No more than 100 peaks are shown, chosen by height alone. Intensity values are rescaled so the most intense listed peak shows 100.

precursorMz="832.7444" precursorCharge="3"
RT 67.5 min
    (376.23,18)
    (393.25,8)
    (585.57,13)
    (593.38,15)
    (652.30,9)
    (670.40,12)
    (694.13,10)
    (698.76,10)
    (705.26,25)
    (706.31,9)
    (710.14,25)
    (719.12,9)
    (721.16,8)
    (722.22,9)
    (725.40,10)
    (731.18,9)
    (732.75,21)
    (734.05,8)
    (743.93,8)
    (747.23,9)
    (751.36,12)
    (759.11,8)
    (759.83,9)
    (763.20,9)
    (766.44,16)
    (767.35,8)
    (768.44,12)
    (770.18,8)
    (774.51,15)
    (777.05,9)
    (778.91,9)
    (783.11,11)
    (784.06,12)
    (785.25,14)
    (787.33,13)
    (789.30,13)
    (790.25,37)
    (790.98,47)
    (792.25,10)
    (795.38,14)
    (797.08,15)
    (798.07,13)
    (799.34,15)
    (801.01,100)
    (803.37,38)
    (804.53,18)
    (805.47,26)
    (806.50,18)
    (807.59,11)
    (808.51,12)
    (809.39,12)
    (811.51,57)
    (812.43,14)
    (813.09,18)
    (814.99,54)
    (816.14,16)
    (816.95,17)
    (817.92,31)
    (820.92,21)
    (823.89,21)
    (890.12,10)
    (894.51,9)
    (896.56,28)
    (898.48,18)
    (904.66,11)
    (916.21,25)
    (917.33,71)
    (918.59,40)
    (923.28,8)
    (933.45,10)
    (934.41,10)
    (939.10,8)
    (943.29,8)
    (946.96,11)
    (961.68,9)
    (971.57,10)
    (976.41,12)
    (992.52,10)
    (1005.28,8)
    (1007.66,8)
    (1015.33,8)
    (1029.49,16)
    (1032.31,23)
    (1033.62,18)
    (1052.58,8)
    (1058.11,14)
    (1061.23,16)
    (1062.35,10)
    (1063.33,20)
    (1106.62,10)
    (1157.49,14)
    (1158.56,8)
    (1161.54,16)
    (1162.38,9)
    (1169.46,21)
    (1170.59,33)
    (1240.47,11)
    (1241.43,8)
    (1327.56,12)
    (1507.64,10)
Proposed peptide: (tmt)-DVEETLLQVAHDPDC(cam)GDVVR
Match confidence: 99%
Runners-up: none found
PTMs: a TMT 6/10/11-plex tag on the N-terminus and carbamidomethylation on C15
Chemical formula: C102[13C]4H171N28[15N]O38S
Theoretical neutral mass: 2495.2165 Da
Error: -2.1 ppm
Share of listed intensity explained: 26%
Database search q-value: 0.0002
Stretches of unproven order: D1-T5, P13-D14, G16-V19
Interpreted peaks:
917.33,y_8
790.98,y_14^2
803.37,b_5
790.25,b_12^2
896.56,b_14^2
705.26,y_6
1032.31,y_9
1169.46,y_10
732.75,b_11^2
804.53,b_5 M+1
1161.54,b_19^2
1029.49,b_7
1157.49,b_8
670.40,y_12^2
976.41,b_15^2
1240.47,y_11
706.31,y_6 M+1
1015.33,y_9-17
1158.56,b_8 M+1
1241.43,y_11 M+1

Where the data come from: Sample species: Sus scrofa domesticus. Sample conditions: material: lung tissue; tmt mix: control and hydrogen sulfide inhalation lung samples; fraction: fraction 4. Proteins were cut into peptides with trypsin. These are CID spectra acquired on Orbitrap Fusion Lumos. Fragment masses are of low resolution, good to about 0.5 m/z.